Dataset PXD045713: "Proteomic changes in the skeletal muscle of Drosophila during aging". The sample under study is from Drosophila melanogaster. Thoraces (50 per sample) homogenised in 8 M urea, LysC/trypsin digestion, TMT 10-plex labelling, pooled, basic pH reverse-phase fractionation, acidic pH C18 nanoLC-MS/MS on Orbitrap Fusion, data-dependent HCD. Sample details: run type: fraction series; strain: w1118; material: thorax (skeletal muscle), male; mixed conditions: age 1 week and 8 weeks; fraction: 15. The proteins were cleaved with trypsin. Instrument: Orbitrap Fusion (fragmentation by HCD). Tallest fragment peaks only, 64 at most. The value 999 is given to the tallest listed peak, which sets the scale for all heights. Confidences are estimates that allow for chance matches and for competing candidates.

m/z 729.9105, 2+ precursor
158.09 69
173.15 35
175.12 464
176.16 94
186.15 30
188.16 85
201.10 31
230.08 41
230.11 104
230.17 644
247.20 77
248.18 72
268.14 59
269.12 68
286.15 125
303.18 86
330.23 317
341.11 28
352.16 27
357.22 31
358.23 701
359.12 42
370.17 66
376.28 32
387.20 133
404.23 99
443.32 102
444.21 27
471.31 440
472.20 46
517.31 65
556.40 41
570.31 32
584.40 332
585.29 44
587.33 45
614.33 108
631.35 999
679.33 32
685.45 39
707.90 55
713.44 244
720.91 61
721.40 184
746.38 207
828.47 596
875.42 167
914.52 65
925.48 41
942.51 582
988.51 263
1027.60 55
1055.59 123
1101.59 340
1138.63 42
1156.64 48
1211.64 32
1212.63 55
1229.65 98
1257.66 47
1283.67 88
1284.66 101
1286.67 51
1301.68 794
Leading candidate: (+229.16)-QLLEDNITQR
Conf.: confident
Modified residues: a TMT 6/10/11-plex tag on the N-terminus
Cleavages seen: 9 of 9
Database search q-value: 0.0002
From protein: GEO08953p1 (Dmel\CG17472, Q9VIL5)
Protein positions: 83-92
Protein's organism: Drosophila melanogaster
Annotated peaks:
158.09  y(1)-NH3
175.12  y(1)
230.08  internal DN
230.11  internal TQ
230.17  cleaved tag
286.15  y(2)-NH3
303.18  y(2)
330.23  a(1)
341.11  internal EDN-H2O
358.23  b(1)
359.12  internal EDN
387.20  y(3)-NH3
404.23  y(3)
443.32  a(2)
444.21  internal DNIT
471.31  b(2)
472.20  internal LEDN
517.31  y(4)
556.40  a(3)
584.40  b(3)
614.33  y(5)-NH3
631.35  y(5)
685.45  a(4)
713.44  b(4)
720.91  precursor-H2O++
721.40  precursor-NH3++
746.38  y(6)
828.47  b(5)
875.42  y(7)
914.52  a(6)
925.48  b(6)-NH3
942.51  b(6)
988.51  y(8)
1027.60  a(7)
1055.59  b(7)
1101.59  y(9)
1138.63  b(8)-H2O
1156.64  b(8)